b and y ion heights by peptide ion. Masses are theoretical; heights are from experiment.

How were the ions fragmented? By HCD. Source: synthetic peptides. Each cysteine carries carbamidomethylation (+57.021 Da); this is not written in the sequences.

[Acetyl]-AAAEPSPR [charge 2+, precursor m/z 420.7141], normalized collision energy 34
175.119 / 240 <y1>
185.092 / 539 <b2>
228.632 / 100 <y4^2>
256.129 / 170 <b3>
272.172 / 240 <y2>
359.204 / 50 <y3>
456.257 / 999 <y4>
585.299 / 160 <y5>
656.336 / 170 <y6>
727.373 / 40 <y7>

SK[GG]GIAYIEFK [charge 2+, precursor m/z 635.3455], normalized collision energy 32
147.113 / 100 <y1>
294.181 / 300 <y2>
330.177 / 160 <b2>
387.199 / 70 <b3>
423.224 / 170 <y3>
500.283 / 50 <b4>
536.308 / 130 <y4>
571.320 / 30 <b5>
591.830 / 70 <y9^2>
699.371 / 160 <y5>
734.383 / 60 <b6>
770.408 / 330 <y6>
847.467 / 30 <b7>
883.492 / 120 <y7>
940.514 / 999 <y8>
976.510 / 40 <b8>
1123.578 / 10 <b9>

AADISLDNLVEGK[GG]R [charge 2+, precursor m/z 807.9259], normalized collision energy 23
175.119 / 360 <y1>
258.108 / 210 <b3>
371.193 / 160 <b4>
458.225 / 280 <b5>
474.278 / 260 <y3>
571.309 / 559 <b6>
603.321 / 360 <y4>
622.833 / 190 <y10^2>
679.375 / 210 <y11^2>
686.336 / 90 <b7>
702.389 / 270 <y5>
736.889 / 320 <y12^2>
772.407 / 80 <y13^2>
815.473 / 120 <y6>
913.463 / 180 <b9>
929.516 / 250 <y7>
1012.531 / 110 <b10>
1044.543 / 999 <y8>
1141.573 / 110 <b11>
1157.627 / 270 <y9>
1244.659 / 529 <y10>
1440.733 / 70 <b13>

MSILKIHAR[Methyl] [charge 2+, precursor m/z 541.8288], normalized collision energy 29
189.135 / 260 <y1>
219.080 / 300 <b2>
260.172 / 70 <y2>
319.708 / 90 <y5^2>
332.164 / 509 <b3>
376.250 / 270 <y6^2>
397.231 / 460 <y3>
432.793 / 320 <y7^2>
445.248 / 120 <b4>
476.309 / 450 <y8^2>
510.315 / 869 <y4>
638.410 / 999 <y5>
686.427 / 100 <b6>
751.494 / 799 <y6>
864.578 / 80 <y7>

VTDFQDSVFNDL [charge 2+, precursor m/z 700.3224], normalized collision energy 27
132.102 / 697 <y1>
201.123 / 687 <b2>
247.129 / 999 <y2>
316.150 / 312 <b3>
361.172 / 500 <y3>
463.219 / 166 <b4>
508.240 / 833 <y4>
591.277 / 333 <b5>
706.304 / 562 <b6>
793.336 / 489 <b7>
892.405 / 749 <b8>
1039.473 / 291 <b9>
1268.543 / 260 <b11>

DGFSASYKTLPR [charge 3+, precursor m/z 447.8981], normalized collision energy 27
173.056 / 80 <b2>
272.172 / 70 <y2>
307.703 / 30 <y5^2>
320.124 / 20 <b3>
385.256 / 40 <y3>
389.235 / 30 <y6^2>
432.751 / 150 <y7^2>
468.269 / 190 <y8^2>
486.303 / 150 <y4>
511.785 / 999 <y9^2>
585.319 / 340 <y10^2>
613.830 / 120 <y11^2>
614.398 / 50 <y5>
777.462 / 40 <y6>
864.494 / 50 <y7>
935.531 / 10 <y8>

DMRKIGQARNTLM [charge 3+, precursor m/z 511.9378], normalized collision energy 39
150.058 / 999 <y1>
247.075 / 40 <b2>
263.142 / 90 <y2>
322.681 / 90 <b5^2>
351.192 / 30 <b6^2>
403.176 / 130 <b3>
415.221 / 949 <b7^2>
528.790 / 180 <b9^2>
531.271 / 220 <b4>
585.812 / 320 <b10^2>
634.334 / 50 <y5>
636.336 / 519 <b11^2>
644.355 / 70 <b5>
692.878 / 90 <b12^2>
701.376 / 20 <b6>
705.371 / 110 <y6>
829.435 / 20 <b7>
833.430 / 30 <y7>
890.451 / 90 <y8>
900.472 / 10 <b8>